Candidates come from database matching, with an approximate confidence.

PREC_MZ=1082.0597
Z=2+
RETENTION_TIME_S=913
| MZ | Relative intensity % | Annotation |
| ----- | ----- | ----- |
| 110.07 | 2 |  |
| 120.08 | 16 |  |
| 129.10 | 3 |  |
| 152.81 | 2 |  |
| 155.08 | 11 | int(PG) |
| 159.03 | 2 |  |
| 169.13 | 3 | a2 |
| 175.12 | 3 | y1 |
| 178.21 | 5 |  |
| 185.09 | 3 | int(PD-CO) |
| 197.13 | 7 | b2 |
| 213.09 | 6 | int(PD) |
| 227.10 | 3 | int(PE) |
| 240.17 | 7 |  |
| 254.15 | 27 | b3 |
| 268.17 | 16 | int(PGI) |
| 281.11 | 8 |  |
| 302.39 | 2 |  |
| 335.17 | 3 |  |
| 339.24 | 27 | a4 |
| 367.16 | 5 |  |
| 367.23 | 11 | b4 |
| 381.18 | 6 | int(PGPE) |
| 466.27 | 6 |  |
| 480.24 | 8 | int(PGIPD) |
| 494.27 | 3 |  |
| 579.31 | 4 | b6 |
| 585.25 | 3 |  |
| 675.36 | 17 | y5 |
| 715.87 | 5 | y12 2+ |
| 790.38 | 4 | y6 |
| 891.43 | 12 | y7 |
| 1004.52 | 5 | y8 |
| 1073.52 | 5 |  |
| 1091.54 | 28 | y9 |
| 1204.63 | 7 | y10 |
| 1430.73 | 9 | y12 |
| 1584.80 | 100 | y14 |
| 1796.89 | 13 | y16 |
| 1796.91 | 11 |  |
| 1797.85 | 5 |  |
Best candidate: VPGIPDPGPEISLTDVC(+57.02)QLR
Estimated confidence: 0.99
Modified residues: carbamidomethylation on C17; Chemical formula: C94H155N25O31S; Intensity explained: 79%; Bond coverage: 12 of 19; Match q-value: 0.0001; Neutral mass: 2162.105 Da; Residues the ladder does not order: V1-P2, P5-D6, P7-G8, P9-E10, V16-L19

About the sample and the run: enzyme=trypsin. Acquired on Orbitrap Fusion Lumos.